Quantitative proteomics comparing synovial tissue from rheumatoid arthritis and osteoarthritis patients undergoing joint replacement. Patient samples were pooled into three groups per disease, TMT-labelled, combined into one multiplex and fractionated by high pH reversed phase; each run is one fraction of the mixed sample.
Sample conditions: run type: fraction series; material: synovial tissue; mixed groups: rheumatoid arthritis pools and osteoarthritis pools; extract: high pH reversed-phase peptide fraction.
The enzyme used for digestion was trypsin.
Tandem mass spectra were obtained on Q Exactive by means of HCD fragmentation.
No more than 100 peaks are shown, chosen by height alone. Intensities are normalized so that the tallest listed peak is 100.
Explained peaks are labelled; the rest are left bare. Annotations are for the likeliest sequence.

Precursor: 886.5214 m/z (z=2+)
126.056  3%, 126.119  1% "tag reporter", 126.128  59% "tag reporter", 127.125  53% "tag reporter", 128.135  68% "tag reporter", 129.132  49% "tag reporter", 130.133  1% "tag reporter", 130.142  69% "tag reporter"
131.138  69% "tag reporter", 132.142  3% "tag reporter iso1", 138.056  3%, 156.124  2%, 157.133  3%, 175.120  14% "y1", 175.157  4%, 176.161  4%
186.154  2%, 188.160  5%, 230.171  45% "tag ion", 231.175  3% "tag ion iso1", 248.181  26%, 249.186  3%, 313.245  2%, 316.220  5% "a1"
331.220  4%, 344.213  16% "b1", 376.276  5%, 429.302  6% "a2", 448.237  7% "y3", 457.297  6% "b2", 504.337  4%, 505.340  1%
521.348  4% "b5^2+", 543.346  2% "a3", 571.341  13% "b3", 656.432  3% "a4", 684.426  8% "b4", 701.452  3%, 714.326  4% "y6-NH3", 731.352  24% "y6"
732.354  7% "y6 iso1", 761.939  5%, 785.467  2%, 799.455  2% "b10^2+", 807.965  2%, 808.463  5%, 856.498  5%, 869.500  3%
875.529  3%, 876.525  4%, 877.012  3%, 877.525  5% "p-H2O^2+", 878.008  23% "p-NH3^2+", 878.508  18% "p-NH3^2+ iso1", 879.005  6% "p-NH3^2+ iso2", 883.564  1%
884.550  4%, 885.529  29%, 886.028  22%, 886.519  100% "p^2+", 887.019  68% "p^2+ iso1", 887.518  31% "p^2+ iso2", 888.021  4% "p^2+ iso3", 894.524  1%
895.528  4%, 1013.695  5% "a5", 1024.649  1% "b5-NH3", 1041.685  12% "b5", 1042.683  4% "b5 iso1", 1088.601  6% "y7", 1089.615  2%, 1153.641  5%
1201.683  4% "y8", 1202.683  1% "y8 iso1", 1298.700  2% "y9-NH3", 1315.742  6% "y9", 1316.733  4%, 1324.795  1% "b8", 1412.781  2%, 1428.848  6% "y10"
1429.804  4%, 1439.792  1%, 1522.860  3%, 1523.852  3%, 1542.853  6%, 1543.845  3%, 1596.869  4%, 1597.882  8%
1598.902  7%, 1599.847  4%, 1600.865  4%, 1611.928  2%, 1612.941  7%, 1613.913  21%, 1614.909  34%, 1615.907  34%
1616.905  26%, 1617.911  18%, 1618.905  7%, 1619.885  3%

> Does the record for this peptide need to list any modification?
Yes, specifically a TMT 6/10/11-plex tag on the N-terminus, a TMT 6/10/11-plex tag on K5 and carbamidomethylation on C9.

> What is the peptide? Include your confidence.
(tmt)-NLNLK(tmt)PGEC(cam)LR
Reliability: 0.99
Lower-ranked matches: none in contention